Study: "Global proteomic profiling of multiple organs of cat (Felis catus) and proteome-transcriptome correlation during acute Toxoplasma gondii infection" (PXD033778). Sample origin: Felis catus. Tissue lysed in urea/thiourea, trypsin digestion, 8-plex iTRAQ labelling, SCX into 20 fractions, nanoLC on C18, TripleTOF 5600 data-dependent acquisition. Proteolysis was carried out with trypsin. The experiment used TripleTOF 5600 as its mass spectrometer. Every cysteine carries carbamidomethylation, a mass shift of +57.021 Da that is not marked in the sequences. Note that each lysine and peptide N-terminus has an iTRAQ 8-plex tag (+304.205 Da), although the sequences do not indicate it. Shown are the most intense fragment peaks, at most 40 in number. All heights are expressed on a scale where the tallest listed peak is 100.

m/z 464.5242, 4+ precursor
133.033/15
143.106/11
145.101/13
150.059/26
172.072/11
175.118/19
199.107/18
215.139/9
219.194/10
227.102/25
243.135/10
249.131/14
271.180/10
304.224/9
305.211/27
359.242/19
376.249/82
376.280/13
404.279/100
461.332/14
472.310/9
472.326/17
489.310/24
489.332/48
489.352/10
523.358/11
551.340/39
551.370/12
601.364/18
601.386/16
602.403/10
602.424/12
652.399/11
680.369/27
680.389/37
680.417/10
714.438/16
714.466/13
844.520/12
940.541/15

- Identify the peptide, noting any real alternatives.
  ALIAGGGAPEIELALR
Confidence: secure
Other candidates: none close

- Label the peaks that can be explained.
  376.249 (b1), 489.332 (b2), 305.211 (cleaved tag), 359.242 (y3), 175.118 (y1), 601.364 (y5), 472.326 (y4), 714.438 (y6), 940.541 (y8), 461.332 (a2), 844.520 (b7), 602.424 (b3), 172.072 (internal-GGG), 271.180 (y2-NH3)

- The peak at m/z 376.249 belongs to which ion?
  At m/z 376.249 the ion is b1, which denotes the first residue (A), charge 1+.

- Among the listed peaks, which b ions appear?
  b1, b2, b3 and b7.

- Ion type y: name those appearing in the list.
  y1, y3, y4, y5, y6 and y8.

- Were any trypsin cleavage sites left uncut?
  The peptide contains none.